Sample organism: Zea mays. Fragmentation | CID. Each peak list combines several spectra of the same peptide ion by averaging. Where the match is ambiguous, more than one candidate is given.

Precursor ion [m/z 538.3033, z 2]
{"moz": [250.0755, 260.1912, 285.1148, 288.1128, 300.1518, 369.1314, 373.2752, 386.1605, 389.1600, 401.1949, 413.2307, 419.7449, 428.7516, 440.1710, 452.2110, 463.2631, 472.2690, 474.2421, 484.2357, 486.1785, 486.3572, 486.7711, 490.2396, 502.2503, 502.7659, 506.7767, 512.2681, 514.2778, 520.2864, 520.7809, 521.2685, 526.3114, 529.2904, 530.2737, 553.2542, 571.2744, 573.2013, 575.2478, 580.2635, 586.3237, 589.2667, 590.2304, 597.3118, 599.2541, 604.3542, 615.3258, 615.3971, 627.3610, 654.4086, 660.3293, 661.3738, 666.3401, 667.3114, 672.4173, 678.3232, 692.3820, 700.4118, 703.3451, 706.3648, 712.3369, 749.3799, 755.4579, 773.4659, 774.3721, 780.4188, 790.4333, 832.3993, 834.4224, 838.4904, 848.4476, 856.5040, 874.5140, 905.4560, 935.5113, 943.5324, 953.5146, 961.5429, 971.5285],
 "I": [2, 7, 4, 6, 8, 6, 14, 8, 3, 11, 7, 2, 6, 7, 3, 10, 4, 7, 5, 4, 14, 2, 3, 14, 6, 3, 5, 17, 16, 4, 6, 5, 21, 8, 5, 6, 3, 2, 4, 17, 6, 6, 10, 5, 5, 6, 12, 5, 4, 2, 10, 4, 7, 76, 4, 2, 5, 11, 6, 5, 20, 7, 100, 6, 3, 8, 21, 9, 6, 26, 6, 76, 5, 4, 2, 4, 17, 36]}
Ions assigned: 773.4659 y7, 672.4173 y6, 874.5140 y8, 529.2904 precursor-18^2+, 961.5429 y9, 486.3572 y4, 373.2752 y3, 615.3971 y5, 401.1949 int TGEI, 386.1605 b4-18, 300.1518 int GEI, 413.2307 int GEII, 260.1912 y2, 755.4579 y7-18, 590.2304 b6, 288.1128 int TGE, 856.5040 y8-18, 428.7516 y8-18^2+, 285.1148 b3-18, 472.2690 y9-18^2+, 654.4086 y6-18, 573.2013 b6-17, 389.1600 int TTGE, 943.5324 y9-18
Peptide call: NSTTGEIIIK, 99%
Calculated mass: 1074.5921 Da | Intensity explained: 51% | Cleavages seen: 8 of 9 | Order not fixed by the main ion series: I9-K10